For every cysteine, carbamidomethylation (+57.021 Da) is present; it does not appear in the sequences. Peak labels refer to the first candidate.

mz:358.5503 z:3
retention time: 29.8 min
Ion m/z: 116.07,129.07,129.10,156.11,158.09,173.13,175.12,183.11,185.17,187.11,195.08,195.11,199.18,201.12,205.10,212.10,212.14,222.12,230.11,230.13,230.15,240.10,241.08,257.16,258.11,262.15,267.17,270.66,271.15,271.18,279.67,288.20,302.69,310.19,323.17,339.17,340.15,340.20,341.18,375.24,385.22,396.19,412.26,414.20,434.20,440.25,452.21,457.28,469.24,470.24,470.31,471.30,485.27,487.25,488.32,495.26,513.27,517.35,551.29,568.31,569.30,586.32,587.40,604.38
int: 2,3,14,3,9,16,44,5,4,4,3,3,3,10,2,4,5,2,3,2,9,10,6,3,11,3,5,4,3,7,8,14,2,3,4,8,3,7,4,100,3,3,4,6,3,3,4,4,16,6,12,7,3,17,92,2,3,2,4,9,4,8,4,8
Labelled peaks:
175.12 → y1 +R
288.20 → y2 +L
375.24 → y3 +S
488.32 → y4 +L
230.15 → b2 +TK
487.25 → b4 +QE
586.32 → b5 +V
158.09 → y1-NH3
271.18 → y2-NH3
470.31 → y4-H2O
471.30 → y4-NH3
212.14 → b2-H2O
340.20 → b3-H2O
341.18 → b3-NH3
469.24 → b4-H2O
568.31 → b5-H2O
173.13 → int. LS-CO
183.11 → int. LS-H2O
201.12 → int. LS
230.11 → int. QE-CO
240.10 → int. QE-H2O
258.11 → int. QE
485.27 → int. KQEV
Proposed peptides: {"TKQEVLSLR": "very strong"}
Mods: none | Elemental formula: C46H84N14O15 | Calculated mass: 1072.6241 Da | Intensity explained: 72% | Bond coverage: 6 of 8 | Protein match: Spindle assembly abnormal protein 6 homolog (SASS6, Q6UVJ0) | Position in protein: 292-300 | Protein's organism: Homo sapiens | Precursor neutral mass: 1072.629 Da | Order not fixed by the main ion series: T1-K2, Q3-E4

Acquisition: Sample: Homo sapiens. Protease for the digest: trypsin. Ion dissociation was performed by HCD.